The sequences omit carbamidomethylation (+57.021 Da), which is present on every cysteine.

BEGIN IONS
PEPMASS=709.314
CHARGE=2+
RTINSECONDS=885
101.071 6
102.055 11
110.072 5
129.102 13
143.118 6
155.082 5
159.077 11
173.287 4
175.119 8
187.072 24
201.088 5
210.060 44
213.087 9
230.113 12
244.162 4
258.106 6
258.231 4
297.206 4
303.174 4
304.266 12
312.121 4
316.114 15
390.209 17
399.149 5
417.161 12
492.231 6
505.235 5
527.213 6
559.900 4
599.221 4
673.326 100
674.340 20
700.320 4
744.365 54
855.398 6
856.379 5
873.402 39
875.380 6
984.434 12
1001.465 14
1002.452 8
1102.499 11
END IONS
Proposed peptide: DAETQEAPADSQR (confidence 0.99)
PTMs: none | Elemental formula: C55H88N18O26 | Calculated mass: 1416.6117 Da | Intensity explained: 71% | Bond coverage: 10 of 12 | Protein: Uncharacterized protein (TGGT1_205320, S7W309) | Neutral mass: 1416.613 Da | Order not fixed by the main ion series: D1-A2, P8-A9
Fragment ions: 673.326 -> y6; 744.365 -> y7; 873.402 -> y8; 187.072 -> b2; 390.209 -> y3; 316.114 -> b3; 1001.465 -> y9; 230.113 -> int TQ; 417.161 -> b4; 984.434 -> y9-NH3; 1102.499 -> y10; 102.055 -> imm(E); 159.077 -> a2; 175.119 -> y1; 492.231 -> y9-H2O++; 855.398 -> y8-H2O; 258.106 -> int QE; 527.213 -> b5-H2O; 101.071 -> imm(Q); 505.235 -> y4; 856.379 -> y8-NH3; 399.149 -> b4-H2O; 201.088 -> int AE; 303.174 -> y2

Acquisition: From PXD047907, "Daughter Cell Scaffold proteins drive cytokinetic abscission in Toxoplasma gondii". Derived from Toxoplasma gondii GT1. Sample details: material: tachyzoites. The proteins had been digested by trypsin. Measurements were performed with Q Exactive as the instrument.